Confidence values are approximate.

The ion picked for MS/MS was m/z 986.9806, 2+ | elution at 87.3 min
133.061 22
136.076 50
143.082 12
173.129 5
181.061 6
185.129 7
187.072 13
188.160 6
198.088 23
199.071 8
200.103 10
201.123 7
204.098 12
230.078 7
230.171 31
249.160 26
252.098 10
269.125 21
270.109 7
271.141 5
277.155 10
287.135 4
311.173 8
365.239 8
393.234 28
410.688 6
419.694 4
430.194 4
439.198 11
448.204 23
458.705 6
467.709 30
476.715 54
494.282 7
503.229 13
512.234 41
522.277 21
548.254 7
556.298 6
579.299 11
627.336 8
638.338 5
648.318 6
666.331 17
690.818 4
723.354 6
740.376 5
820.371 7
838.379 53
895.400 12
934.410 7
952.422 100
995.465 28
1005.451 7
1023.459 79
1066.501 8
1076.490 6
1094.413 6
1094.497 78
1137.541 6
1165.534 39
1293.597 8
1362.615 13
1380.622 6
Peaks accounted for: y1+ +N = 133.06 | y2+ +A = 204.10 | b1+ +[TMT6plex]-Y = 393.23 | b2+ +E = 522.28 | b3+ +G = 579.30 | b4+ +S = 666.33 | b5+ +G = 723.35 | b6+ +D = 838.38 | b7+ +G = 895.40 | b8+ +G = 952.42 | b9+ +A = 1023.46 | b10+ +A = 1094.50 | b11+ +A = 1165.53 | b12+ +Q = 1293.60 | b13+ +S = 1380.62 | y2-NH3+ = 187.07 | b4-H2O+ = 648.32 | b6-H2O+ = 820.37 | b8-H2O+ = 934.41 | b9-H2O+ = 1005.45 | b10-H2O+ = 1076.49 | b13-H2O+ = 1362.62 | a1+ = 365.24 | a2+ = 494.28 | a4+ = 638.34 | a9+ = 995.47 | a10+ = 1066.50 | a11+ = 1137.54 | int AA = 143.08 | int SL-CO = 173.13 | int IA = 185.13 | int AQ = 200.10 | int SL = 201.12 | int GDG = 230.08 | int LY-CO = 249.16 | int AQS-H2O = 269.13 | int AAQ = 271.14 | int LY = 277.16 | int AQS = 287.14 | Y immonium = 136.08 | cleaved tag = 230.17
Candidate: [TMT6plex]-YEGSGDGGAAAQSLYIAN - secure
Precursor mass error: +4.5 ppm; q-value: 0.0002; Protein's organism: Mus musculus; Measured neutral mass: 1971.947 Da; Termini: one end was not made by the enzyme; Order not fixed by the main ion series: L14-I16

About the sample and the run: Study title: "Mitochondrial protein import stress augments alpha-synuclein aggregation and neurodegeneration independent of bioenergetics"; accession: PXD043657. The sample analysed here came from Mus musculus. The sample: material: spinal cord, Triton X-100 insoluble fraction; extract: 0.5% Triton X-100 insoluble fraction. Enzyme used for proteolysis: trypsin. Spectra from Orbitrap Fusion Lumos.